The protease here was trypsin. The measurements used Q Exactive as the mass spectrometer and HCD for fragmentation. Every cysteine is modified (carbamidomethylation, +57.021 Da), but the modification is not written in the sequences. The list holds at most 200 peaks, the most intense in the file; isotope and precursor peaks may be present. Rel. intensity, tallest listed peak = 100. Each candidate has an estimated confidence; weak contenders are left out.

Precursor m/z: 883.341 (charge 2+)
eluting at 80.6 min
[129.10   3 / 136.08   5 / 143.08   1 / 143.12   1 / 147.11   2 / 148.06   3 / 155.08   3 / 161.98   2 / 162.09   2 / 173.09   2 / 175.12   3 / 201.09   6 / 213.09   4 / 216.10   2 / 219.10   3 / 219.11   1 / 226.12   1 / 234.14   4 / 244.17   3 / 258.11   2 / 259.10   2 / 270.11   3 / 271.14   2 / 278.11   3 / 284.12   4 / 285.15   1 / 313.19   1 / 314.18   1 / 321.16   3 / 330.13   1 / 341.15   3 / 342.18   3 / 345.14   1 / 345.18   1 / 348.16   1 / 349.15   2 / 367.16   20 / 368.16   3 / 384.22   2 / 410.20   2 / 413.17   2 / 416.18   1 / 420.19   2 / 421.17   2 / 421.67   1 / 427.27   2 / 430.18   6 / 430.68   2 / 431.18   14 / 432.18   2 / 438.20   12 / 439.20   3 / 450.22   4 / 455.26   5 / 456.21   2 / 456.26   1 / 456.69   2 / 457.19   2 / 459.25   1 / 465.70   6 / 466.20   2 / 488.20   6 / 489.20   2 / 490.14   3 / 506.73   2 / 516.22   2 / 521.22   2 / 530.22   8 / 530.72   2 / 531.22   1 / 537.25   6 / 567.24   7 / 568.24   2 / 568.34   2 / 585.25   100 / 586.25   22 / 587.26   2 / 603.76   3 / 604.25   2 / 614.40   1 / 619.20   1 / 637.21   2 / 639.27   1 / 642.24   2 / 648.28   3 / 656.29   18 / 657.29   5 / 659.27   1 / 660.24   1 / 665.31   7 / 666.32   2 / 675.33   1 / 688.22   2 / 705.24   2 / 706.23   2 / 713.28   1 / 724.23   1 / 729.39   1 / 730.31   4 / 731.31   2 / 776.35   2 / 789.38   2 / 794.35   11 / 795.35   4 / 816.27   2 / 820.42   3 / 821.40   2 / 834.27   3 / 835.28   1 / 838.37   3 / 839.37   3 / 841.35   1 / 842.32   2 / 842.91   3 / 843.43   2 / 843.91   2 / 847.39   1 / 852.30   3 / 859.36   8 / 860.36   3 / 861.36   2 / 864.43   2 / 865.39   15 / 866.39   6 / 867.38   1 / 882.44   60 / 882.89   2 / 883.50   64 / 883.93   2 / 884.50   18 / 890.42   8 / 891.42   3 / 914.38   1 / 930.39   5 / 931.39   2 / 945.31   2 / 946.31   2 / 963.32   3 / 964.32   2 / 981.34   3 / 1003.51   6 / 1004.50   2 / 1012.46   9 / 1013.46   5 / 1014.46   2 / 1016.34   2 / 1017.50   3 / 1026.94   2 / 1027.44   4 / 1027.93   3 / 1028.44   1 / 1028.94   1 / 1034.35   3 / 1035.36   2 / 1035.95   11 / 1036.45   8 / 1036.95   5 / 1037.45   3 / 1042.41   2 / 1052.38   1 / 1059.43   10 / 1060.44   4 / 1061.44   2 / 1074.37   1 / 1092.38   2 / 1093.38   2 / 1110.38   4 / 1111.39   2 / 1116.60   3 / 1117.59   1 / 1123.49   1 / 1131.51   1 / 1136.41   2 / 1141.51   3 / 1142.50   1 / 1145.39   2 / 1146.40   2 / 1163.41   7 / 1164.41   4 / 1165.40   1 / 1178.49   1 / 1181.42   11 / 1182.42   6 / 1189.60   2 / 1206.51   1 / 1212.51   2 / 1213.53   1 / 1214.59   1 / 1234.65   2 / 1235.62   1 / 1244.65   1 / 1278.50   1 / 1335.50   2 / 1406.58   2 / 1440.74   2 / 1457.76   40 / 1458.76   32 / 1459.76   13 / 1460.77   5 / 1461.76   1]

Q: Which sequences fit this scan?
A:
1. FSGDDDSQEEAPGPDAE - very high

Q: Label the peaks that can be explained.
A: 148.06 = y1, 201.09 = y2-H2O, 219.10 = y2, 226.12 = internal-APG, 270.11 = internal-GPD, 284.12 = internal-PDA, 341.15 = internal-GPDA, 345.14 = internal-SQE, 367.16 = internal-PGPD, 368.16 = internal-PGPD M+1, 413.17 = y4-H2O, 431.18 = y4, 432.18 = y4 M+1, 438.20 = internal-PGPDA, 439.20 = internal-PGPDA M+1, 488.20 = y5, 489.20 = y5 M+1, 567.24 = y6-H2O, 568.24 = y6-H2O M+1, 585.25 = y6, 586.25 = y6 M+1, 587.26 = y6 M+2, 619.20 = b6-H2O, 637.21 = b6, 656.29 = y7, 657.29 = y7 M+1, 706.23 = b7-H2O, 724.23 = b7, 852.30 = b8, 914.38 = y9, 963.32 = b9-H2O, 964.32 = b9-H2O M+1, 981.34 = b9, 1092.38 = b10-H2O, 1093.38 = b10-H2O M+1, 1110.38 = b10, 1111.39 = b10 M+1, 1163.41 = b11-H2O, 1164.41 = b11-H2O M+1, 1181.42 = b11, 1182.42 = b11 M+1, 1335.50 = b13

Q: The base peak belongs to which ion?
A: Peak at m/z 585.25, assigned y6: the last 6 residues (PGPDAE), charge 1+.